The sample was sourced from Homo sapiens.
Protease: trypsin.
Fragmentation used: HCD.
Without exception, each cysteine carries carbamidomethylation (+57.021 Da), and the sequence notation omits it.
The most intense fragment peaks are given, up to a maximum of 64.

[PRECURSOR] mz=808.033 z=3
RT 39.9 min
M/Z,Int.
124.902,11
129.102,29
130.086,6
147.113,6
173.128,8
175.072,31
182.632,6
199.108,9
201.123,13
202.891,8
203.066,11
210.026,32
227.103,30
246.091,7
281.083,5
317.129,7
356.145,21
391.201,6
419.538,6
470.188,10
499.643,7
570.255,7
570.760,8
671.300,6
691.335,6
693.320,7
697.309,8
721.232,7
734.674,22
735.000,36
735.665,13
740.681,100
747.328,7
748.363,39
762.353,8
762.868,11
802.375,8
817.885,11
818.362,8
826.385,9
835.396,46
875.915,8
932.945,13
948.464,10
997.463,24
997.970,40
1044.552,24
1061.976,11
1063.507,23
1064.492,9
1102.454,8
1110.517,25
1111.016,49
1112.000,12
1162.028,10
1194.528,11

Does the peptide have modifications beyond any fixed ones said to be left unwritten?
None.

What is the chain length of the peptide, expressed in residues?
Its length is 22 residues.

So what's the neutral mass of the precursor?
2421.077 Da, where the mass equals 3 times (m/z − 1.00728).

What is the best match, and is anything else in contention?
DSPEENVQSNKMDLSGGMLQDK [very strong, 99%]

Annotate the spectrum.
y20+++ = 740.68, y20++ M+1 = 1111.02, y8 = 835.40, y18++ M+1 = 997.97, y7 = 748.36, a2 = 175.07, y1-H2O = 129.10, y20++ = 1110.52, y18++ = 997.46, y10 = 1063.51, internal PEE = 356.15, y17++ = 932.95, b2 = 203.07, y11 = 1194.53, y19++ = 1061.98, y15-NH3++ = 817.89, y9 = 948.46, internal PEEN = 470.19, y15++ = 826.39, y16++ = 875.92, internal PEENVQ = 697.31, y14++ = 762.35, y8-NH3 = 818.36, internal GGM = 246.09, b12-H2O++ = 671.30, y6 = 691.34, y1 = 147.11, y1-NH3 = 130.09